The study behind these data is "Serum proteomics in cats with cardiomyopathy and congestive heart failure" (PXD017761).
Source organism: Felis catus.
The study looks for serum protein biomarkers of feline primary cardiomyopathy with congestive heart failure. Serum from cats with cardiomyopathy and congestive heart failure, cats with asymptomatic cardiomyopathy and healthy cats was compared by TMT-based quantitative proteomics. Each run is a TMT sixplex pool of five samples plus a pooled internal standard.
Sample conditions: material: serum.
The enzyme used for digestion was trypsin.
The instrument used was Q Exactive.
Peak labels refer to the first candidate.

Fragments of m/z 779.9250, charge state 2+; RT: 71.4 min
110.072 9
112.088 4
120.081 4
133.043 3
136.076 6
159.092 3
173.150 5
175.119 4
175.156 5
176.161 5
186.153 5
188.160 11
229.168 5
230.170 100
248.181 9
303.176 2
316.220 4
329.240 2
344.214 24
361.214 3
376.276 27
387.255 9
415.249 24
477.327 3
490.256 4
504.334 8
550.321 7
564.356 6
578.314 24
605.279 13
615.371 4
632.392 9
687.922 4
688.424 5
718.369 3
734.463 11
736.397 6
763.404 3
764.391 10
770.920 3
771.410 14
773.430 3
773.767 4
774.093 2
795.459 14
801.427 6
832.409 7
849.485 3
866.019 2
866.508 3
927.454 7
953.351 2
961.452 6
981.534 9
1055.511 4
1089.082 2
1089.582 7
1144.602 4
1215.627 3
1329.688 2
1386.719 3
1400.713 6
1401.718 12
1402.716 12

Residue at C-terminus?
Lysine [K].

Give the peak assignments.
376.276 (y1), 504.334 (y2), 632.392 (y3), 795.459 (y4), 981.534 (y5), 1144.602 (y6), 1215.627 (y7), 344.214 (b1), 415.249 (b2), 578.314 (b3), 764.391 (b4), 927.454 (b5), 1055.511 (b6), 615.371 (y3-NH3), 316.220 (a1), 387.255 (a2), 550.321 (a3), 736.397 (a4), 770.920 (parent-H2O^2), 771.410 (parent-NH3^2), 136.076 (Y immonium), 159.092 (W immonium), 230.170 (whole tag)

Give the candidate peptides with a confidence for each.
(tmt)-NAYWYQQK(tmt) (99%)